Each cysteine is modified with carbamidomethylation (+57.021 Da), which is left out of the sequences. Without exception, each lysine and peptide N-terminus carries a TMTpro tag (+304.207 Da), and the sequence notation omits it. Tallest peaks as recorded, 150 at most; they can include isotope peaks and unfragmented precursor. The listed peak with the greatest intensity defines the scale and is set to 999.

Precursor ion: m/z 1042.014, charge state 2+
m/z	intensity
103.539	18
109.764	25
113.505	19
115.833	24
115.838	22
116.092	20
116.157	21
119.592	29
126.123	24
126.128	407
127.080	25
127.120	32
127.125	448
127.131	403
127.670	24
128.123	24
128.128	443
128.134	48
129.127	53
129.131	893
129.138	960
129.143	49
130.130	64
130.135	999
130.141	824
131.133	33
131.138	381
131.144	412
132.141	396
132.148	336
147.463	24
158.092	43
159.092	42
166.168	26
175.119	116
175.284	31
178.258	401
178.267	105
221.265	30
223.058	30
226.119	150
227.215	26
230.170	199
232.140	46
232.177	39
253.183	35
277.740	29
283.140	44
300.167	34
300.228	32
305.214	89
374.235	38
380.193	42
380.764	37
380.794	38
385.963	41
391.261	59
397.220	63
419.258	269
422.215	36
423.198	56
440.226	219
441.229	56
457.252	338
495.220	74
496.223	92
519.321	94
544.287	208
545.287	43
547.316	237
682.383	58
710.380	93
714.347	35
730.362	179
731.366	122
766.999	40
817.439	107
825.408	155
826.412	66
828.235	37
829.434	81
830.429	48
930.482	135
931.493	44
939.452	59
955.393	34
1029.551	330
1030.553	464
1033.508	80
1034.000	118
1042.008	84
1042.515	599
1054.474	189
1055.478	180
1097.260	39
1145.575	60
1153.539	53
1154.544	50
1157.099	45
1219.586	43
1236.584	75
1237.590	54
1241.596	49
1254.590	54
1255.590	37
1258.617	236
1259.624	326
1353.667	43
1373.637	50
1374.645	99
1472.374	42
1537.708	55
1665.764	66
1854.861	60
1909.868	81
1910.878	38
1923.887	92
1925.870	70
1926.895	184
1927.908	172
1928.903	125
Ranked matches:
* NQYDNDVTVWSPQGR (99%)
PTMs: only the fixed ones
Explained intensity: 74%
Bond coverage: 13 of 14
Order not fixed by the main ion series: P12-Q13
Marked peaks:
  175.119 y1
  232.140 y2
  457.252 y4
  544.287 y5
  730.362 y6
  829.434 y7
  930.482 y8
  1029.551 y9
  1258.617 y11
  1373.637 y12
  419.258 b1
  547.316 b2
  710.380 b3
  825.408 b4
  939.452 b5
  1054.474 b6
  1153.539 b7
  1254.590 b8
  1353.667 b9
  158.092 y1-NH3
  440.226 y4-NH3
  1241.596 y11-NH3
  1236.584 b8-H2O
  391.261 a1
  519.321 a2
  682.383 a3
  1033.508 p-NH3²⁺
  1042.008 p²⁺
  226.119 internal PQ
  283.140 internal PQG
  159.092 imm(W)
  305.214 whole tag
  126.123 reporter ion
  126.128 reporter ion
  127.120 reporter ion
  127.125 reporter ion
  127.131 reporter ion
  128.123 reporter ion
  128.128 reporter ion
  128.134 reporter ion
  129.127 reporter ion
  129.131 reporter ion
  129.138 reporter ion
  129.143 reporter ion
  130.130 reporter ion
  130.135 reporter ion
  130.141 reporter ion
  131.133 reporter ion
  131.138 reporter ion
  131.144 reporter ion
  132.141 reporter ion
  132.148 reporter ion
  441.229 y4-NH3+i
  545.287 y5+i
  731.366 y6+i
  826.412 b4+i
  931.493 y8+i
  1034.000 p-NH3²⁺+i
  1055.478 b6+i
  1154.544 b7+i
  1237.590 b8-H2O+i
  1255.590 b8+i
  1259.624 y11+i

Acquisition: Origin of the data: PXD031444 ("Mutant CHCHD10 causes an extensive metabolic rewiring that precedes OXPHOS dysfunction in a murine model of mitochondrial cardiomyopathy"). Species of origin: Mus musculus. Experimental condition: material: heart. The proteins underwent trypsin digestion. Instrument: Orbitrap Fusion Lumos, HCD.